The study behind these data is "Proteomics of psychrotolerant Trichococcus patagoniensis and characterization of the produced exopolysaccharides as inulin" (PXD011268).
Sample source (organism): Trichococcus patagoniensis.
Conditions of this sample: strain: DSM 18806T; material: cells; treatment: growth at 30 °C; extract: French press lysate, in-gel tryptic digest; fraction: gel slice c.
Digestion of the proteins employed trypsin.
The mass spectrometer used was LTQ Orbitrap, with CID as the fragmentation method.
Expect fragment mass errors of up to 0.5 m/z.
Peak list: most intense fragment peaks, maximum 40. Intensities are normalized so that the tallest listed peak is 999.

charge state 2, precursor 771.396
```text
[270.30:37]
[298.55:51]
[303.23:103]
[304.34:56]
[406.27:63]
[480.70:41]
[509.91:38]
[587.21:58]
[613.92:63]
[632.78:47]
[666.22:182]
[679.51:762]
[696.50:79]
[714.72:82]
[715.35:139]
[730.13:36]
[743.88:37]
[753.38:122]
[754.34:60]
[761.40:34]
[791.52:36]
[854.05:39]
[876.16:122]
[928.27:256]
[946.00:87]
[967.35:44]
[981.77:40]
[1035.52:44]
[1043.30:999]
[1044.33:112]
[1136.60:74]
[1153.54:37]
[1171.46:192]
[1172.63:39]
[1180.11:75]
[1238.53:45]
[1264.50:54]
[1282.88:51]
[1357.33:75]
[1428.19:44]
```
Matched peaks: 406.27 y4+, 666.22 y6+ +FL, 928.27 y8+ +FD, 1043.30 y9+ +D, 1171.46 y10+ +K, 1357.33 y11+ +W, 679.51 y11++, 715.35 y12++ +A, 761.40 b6+, 876.16 b7+ +D, 1136.60 b9+ +FL, 1264.50 b11+ +GA, 1153.54 y10-H2O+, 1044.33 y9+ iso1, 1172.63 y10+ iso1
Candidates, best first:
1) LAWKDFDFLGAMK, 99%
Molecular formula: C74H108N16O18S; Cleavages seen: 9 of 12; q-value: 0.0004; Organism: Trichococcus patagoniensis; Residues the ladder does not order: F8-L9, G10-A11, M12-K13